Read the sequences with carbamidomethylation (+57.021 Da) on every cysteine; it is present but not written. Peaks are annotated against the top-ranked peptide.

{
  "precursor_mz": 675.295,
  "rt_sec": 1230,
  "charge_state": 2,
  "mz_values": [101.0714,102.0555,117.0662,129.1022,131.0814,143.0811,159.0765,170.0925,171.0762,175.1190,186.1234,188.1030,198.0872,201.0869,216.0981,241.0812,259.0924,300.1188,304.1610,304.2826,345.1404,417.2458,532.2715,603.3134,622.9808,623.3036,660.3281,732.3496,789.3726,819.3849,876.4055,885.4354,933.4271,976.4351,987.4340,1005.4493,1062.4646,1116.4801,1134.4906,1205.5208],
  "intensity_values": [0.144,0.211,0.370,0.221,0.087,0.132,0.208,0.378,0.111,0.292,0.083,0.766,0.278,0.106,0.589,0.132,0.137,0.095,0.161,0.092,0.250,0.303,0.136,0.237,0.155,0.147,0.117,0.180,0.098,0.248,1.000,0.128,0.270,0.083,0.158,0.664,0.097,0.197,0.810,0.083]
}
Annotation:
- y7, 876.4055
- y9, 1134.4906
- a2, 188.1030
- y8, 1005.4493
- b2, 216.0981
- y1, 175.1190
- b2-H2O, 198.0872
- b3, 345.1404
- imm(E), 102.0555
- y9-H2O, 1116.4801
- y8-H2O, 987.4340
- imm(Q), 101.0714
- internal EE, 259.0924
- internal EE-H2O, 241.0812
Potential peptides:
  NTEENDSEKQR: 0.90
Formula: C51H84N18O25 | Calculated mass: 1348.5855 Da | Explained intensity: 57% | Bonds covered: 4 of 10 | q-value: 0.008 | Observed mass: 1348.575 Da

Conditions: Enzyme: trypsin. Data were collected on Q Exactive.